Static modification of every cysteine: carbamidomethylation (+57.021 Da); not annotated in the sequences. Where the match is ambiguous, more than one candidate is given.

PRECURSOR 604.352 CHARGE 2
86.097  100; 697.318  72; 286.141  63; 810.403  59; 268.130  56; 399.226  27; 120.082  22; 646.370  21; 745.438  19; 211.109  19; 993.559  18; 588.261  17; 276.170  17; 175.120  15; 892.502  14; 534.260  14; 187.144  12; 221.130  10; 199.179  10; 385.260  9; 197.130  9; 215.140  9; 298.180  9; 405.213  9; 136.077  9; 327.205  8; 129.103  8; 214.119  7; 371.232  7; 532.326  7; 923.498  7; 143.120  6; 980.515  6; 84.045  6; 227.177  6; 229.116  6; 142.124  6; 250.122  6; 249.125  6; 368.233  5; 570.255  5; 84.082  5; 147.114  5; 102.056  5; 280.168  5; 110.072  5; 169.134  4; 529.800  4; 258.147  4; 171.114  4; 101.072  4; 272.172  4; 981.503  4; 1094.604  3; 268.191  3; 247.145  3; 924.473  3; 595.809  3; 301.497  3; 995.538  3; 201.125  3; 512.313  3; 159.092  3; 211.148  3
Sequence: LTTFVNFPLR (firm)
Mods: none; Molecular formula: C58H90N14O14; Monoisotopic mass: 1206.6761 Da; Share of listed intensity explained: 33%; Cleavages seen: 8 of 9; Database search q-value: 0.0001; Neutral mass: 1206.689 Da; Residues whose order the peaks leave open: P8-L9
Labelled peaks: 175.120 is y1, 385.260 is y3, 532.326 is y4, 646.370 is y5, 745.438 is y6, 892.502 is y7, 993.559 is y8, 1094.604 is y9, 215.140 is b2, 368.233 is y3-NH3, 197.130 is b2-H2O, 298.180 is b3-H2O, 187.144 is a2, 86.097 is imm(L/I), 120.082 is imm(F)

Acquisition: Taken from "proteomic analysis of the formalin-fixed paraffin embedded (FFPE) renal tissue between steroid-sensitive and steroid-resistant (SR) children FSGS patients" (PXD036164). Biological source: Homo sapiens. Conditions of this sample: material: kidney biopsy, formalin-fixed paraffin-embedded; clinical group: focal segmental glomerulosclerosis (children). The protease here was trypsin. Fragmentation by HCD; spectra measured on Q Exactive HF.